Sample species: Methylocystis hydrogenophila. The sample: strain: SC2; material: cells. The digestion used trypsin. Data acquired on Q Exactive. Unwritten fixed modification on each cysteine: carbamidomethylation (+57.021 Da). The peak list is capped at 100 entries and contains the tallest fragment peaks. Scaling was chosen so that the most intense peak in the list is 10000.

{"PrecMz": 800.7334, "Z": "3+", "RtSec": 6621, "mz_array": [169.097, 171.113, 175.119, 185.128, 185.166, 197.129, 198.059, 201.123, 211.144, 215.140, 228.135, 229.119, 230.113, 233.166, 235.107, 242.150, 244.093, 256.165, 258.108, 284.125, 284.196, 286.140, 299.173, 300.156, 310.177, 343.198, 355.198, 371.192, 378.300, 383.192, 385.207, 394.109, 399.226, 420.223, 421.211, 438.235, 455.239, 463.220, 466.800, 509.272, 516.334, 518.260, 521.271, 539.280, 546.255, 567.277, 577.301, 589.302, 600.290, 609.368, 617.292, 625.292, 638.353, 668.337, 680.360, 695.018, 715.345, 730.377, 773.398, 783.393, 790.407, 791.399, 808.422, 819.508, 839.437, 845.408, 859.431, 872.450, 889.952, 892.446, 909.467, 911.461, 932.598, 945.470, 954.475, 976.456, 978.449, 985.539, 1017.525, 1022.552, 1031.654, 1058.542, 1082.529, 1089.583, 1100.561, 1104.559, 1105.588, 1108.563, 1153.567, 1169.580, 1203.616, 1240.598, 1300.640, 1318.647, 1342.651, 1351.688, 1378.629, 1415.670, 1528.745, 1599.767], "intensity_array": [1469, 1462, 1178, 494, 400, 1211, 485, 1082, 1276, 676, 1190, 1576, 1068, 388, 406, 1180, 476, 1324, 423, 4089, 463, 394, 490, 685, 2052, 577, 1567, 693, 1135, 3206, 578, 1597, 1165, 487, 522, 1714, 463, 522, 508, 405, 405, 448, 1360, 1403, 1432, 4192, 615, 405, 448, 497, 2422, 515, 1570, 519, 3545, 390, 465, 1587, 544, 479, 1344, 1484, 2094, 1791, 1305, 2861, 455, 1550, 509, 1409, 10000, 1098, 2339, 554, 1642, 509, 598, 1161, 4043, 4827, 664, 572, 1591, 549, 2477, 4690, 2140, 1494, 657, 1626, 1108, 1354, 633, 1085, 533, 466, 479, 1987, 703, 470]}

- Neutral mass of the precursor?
  First m/z − 1.00728, then × 3: 2399.178 Da.

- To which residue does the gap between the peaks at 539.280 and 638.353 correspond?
  The distance between the peaks is 99.073, which fits the residue mass of valine (V), 99.068.

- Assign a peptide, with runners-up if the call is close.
  VGVPADVYAIDMM(ox)ITQIEQYK
Assignment confidence: 0.90
Other candidates: VGVPADVYAIDM(ox)MITQIEQYK (prob. 0.10)
Localization is not certain.

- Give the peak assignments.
  909.467  y7
1022.552  y8
567.277  y4
284.125  internal PAD
680.360  y5
383.192  internal VPAD
1100.561  b11
617.292  internal PADVYA
1105.588  y9-CH4SO
808.422  y6
310.177  y2
1415.670  y11
438.235  y3
1169.580  y9
394.109  internal DMM(ox)
638.353  b7
872.450  b9
791.399  y6-NH3
546.255  internal PADVY
892.446  y7-NH3
539.280  b6
521.271  b6-H2O
790.407  y6-H2O
256.165  b3
985.539  b10
1528.745  y12
371.192  internal QIE
300.156  internal AID
1300.640  y10
343.198  internal ITQ
421.211  y3-NH3
463.220  internal YAID
420.223  y3-H2O
783.393  b8-H2O
1378.629  b13
1599.767  y13
455.239  y7++
286.140  internal ADV

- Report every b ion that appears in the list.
  b3, b6, b7, b9, b10, b11 and b13.

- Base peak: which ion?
  The signal at m/z 909.467 corresponds to y7, namely the last 7 residues (TQIEQYK), charge 1+.

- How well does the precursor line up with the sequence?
  From the calculated m/z, 800.7324, an error of +1.3 ppm follows.

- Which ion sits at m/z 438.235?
  It is y3 at m/z 438.235: the last 3 residues (QYK), charge 1+.